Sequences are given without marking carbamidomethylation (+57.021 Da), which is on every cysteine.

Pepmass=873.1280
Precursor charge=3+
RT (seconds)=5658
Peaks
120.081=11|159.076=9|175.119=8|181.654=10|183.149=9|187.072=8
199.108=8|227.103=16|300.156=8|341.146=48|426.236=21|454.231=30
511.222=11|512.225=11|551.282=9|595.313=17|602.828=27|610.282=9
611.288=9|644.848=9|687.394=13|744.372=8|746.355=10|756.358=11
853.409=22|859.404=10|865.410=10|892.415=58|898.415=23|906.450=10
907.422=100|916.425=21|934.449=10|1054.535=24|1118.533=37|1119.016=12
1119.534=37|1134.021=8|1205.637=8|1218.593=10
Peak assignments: y1 +R 175.12; y8 906.45; y10 +PD 1118.53; b10^2 602.83; y10-64 1054.54; a2 183.15; y10 M+1 1119.53
Candidate sequences:
#1 IPLYQIHQPNPVVPDSVIM[Oxidation]PGMR - weak
#2 IPLYQIHQPNPVVPDSVIMPGM[Oxidation]R - very weak
Too few site-determining ions to place the modification firmly.

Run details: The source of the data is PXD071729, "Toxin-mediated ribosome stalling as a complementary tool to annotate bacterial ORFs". The sample was taken from Mycobacterium tuberculosis H37Rv. Enzyme: trypsin. Instrument for these spectra: Orbitrap Eclipse.